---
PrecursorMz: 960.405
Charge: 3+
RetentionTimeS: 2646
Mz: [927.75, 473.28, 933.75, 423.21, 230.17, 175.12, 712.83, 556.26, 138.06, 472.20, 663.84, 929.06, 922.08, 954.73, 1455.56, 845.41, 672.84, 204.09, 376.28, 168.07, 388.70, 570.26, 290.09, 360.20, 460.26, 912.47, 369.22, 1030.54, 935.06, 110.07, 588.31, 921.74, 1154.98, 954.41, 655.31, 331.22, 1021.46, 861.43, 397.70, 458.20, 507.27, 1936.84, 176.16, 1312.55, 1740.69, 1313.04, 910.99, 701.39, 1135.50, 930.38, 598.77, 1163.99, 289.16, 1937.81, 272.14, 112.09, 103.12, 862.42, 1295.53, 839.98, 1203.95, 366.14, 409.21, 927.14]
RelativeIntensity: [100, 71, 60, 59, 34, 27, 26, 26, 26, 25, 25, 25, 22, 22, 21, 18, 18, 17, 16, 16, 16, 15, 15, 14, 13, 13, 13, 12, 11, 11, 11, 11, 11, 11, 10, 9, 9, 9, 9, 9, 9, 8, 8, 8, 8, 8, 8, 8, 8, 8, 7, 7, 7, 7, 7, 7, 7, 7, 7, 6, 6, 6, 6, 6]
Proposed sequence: (tmt)-TEC(cam)RS(ph)PVGLDC(cam)C(cam)NC(cam)C(cam)LDLANR (near certain, 99%)
Modified residues: a TMT 6/10/11-plex tag on the N-terminus, carbamidomethylation on C3, phosphorylation on S5, carbamidomethylation on C11, carbamidomethylation on C12, carbamidomethylation on C14 and carbamidomethylation on C15 | Calculated monoisotopic mass: 2878.1893 Da | Matched intensity: 59% | Bonds covered: 18 of 20 | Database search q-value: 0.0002 | Order not fixed by the main ion series: C3-R4, P6-V7
Fragment annotation: 112.09 is imm(R-17); 175.12 is y1; 230.17 is whole tag; 272.14 is y2-17; 289.16 is y2; 331.22 is b1; 360.20 is y3; 388.70 is b4(2+); 423.21 is b5-98(2+); 460.26 is b2; 472.20 is b5(2+); 473.28 is y4; 570.26 is b7(2+); 588.31 is y5; 598.77 is b8(2+); 655.31 is b9(2+); 663.84 is b10-98(2+); 701.39 is y6; 712.83 is b10(2+); 845.41 is b5-98; 861.43 is y7; 927.75 is parent-98(3+); 954.41 is parent-18(3+); 954.73 is parent-17(3+); 1021.46 is y8; 1135.50 is y9; 1154.98 is b17-98(2+); 1203.95 is b17(2+); 1295.53 is y10; 1455.56 is y11; 1740.69 is y14

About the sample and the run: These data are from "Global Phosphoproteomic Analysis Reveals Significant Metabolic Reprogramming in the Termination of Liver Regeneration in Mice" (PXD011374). Sample from Mus musculus. Experimental condition: material: liver; extract: phosphopeptides (IMAC enrichment). enzyme=trypsin. MS2 spectra: HCD, acquired on Q Exactive Plus.